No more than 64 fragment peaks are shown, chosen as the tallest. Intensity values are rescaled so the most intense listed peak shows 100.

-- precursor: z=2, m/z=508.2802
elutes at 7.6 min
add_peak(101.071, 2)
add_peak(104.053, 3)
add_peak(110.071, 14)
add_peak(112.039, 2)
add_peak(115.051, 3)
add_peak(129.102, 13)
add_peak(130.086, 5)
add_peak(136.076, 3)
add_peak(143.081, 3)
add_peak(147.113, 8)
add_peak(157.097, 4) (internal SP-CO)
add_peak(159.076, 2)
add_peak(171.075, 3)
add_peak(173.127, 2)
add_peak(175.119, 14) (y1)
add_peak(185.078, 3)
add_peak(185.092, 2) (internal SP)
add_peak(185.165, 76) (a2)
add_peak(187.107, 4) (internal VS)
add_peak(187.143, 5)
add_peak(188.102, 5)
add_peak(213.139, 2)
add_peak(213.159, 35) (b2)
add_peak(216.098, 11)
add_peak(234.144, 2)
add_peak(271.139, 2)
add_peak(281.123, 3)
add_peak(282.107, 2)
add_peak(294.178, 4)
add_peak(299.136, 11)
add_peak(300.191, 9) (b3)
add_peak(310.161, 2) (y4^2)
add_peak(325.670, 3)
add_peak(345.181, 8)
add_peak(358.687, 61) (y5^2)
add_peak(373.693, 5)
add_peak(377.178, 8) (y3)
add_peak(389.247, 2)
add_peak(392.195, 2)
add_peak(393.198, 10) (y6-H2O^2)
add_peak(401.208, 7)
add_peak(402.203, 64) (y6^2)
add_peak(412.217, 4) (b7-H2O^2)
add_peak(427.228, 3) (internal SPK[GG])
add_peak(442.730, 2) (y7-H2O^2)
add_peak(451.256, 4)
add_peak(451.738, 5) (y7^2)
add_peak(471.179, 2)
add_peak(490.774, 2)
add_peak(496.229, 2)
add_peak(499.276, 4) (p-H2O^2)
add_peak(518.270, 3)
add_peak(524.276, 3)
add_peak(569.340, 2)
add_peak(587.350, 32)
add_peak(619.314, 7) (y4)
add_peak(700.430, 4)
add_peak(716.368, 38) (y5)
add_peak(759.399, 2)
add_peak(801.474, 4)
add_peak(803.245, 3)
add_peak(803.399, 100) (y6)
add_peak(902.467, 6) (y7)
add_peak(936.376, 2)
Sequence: LVSPK[GG]SDR (confident)
Modified residues: a diglycine remnant of ubiquitin on K5 | Formula: C42H74N14O15 | Calculated monoisotopic mass: 1014.5458 Da | Error: +0.0 ppm | Bond coverage: 6 of 7 | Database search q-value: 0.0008 | Neutral mass: 1014.546 Da

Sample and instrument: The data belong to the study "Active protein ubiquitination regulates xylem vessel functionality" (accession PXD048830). Biological source: Arabidopsis thaliana. Recorded for this sample: material: seedling; treatment: dexamethasone (DEX); dose: 10 uM; time: 6 h; medium: Murashige and Skoog medium; extract: ubiquitin remnant (K-ε-GG) peptide immunoprecipitation. The protease here was trypsin. Acquired on Q Exactive Plus with HCD.